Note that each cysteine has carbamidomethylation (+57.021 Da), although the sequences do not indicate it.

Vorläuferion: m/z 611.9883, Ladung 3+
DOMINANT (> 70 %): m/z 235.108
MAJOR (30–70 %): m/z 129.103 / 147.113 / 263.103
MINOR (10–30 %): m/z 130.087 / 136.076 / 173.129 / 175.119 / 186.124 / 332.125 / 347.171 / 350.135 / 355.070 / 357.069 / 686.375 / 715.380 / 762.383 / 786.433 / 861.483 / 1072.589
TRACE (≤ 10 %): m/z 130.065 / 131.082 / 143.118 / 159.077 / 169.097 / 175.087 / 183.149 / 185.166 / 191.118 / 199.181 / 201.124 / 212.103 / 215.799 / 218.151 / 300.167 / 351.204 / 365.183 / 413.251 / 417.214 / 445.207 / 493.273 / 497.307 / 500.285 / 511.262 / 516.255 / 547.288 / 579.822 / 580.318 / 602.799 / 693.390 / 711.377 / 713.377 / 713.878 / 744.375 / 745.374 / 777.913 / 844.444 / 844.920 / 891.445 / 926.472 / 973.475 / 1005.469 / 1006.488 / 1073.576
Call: DFSIGKNPNPASIKW[+31.9898]K (90%)
Mods: dioxidation on W15
Calculated monoisotopic mass: 1832.9421 Da
Matched intensity: 70%
Cleavages seen: 9 of 15
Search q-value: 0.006
Source protein: Photosystem I reaction center subunit II (psaD, D1J785)
Location: 117-132
Organism: Ectocarpus siliculosus
Marked peaks: y1-H2O = 129.103, y1-NH3 = 130.087, internal-AS-CO = 131.082, y1 = 147.113, internal-AS = 159.077, internal-PA = 169.097, internal-SI-CO = 173.129, internal-GK = 186.124, internal-SI = 201.124, internal-NP = 212.103, a2 = 235.108, b2 = 263.103, internal-GKN = 300.167, b3-H2O = 332.125, y2-H2O = 347.171, b3 = 350.135, y2 = 365.183, internal-IGKN = 413.251, b4-H2O = 445.207, y3 = 493.273, internal-PASIK = 497.307, internal-SIKW[+31.9898] = 547.288, y12++ = 686.375, y5 = 693.390, internal-PASIKW[+31.9898] = 715.380, b7-H2O = 744.375, b7 = 762.383, y14-NH3++ = 777.913, y14++ = 786.433, y7 = 861.483, b9 = 973.475, y9 = 1072.589

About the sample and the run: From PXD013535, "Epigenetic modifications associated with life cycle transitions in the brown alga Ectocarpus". Species: Ectocarpus siliculosus. Sample details: strain: Ec32; material: histones from isolated nuclei; extract: acid-extracted histones, SDS-PAGE gel band, protease digest. The sample was digested using trypsin. Fragmentation: HCD; instrument: Q Exactive HF-X.